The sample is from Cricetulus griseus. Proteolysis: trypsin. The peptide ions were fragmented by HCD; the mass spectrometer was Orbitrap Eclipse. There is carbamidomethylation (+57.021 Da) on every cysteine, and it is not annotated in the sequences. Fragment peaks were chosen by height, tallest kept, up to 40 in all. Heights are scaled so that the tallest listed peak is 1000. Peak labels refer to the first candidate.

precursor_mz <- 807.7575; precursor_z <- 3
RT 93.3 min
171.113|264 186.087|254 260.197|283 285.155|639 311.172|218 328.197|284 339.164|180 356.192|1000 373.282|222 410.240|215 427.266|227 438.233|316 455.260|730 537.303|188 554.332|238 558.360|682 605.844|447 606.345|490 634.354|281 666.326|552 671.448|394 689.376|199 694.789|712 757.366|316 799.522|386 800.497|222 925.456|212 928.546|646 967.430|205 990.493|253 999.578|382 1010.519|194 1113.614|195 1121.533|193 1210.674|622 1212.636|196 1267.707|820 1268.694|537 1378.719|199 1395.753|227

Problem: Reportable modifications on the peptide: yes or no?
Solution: No, there is none to report.

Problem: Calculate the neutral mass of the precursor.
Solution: Take the m/z, subtract 1.00728, multiply what remains by 3, and you get 2420.251 Da.

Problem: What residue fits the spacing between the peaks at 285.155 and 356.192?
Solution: Spacing 71.037 -> alanine (A), residue mass 71.037.

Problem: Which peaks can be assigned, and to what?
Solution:
y2+ 260.197
y3+ 373.282
y5+ 558.360
y6+ 671.448
y8+ 928.546
y9+ 999.578
y10+ 1113.614
y11+ 1210.674
y11++ 605.844
y12+ 1267.707
y12++ 634.354
y13+ 1395.753
b2+ 171.113
b3+ 285.155
b4+ 356.192
b5+ 455.260
b6+ 554.332
y13-NH3+ 1378.719
y13-H2O++ 689.376
b4-NH3+ 339.164
b5-NH3+ 438.233
b6-NH3+ 537.303
a4+ 328.197
a5+ 427.266
internal-AN 186.087
y11++ 13C 606.345

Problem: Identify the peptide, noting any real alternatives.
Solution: VANAVVQNTEQGPNAEQLGQLLK (confidence 99%)

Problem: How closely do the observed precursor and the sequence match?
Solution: A theoretical m/z of 807.7626 puts the error at -6.3 ppm.

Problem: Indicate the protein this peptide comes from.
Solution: Serine/threonine-protein phosphatase 6 regulatory subunit 1 isoform X2 (Ppp6r1, A0A9J7JRR3), residues 470 to 492 (other genes whose proteins hold it: 2).

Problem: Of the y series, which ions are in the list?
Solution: y2, y3, y5, y6, y8, y9, y10, y11, y12 and y13.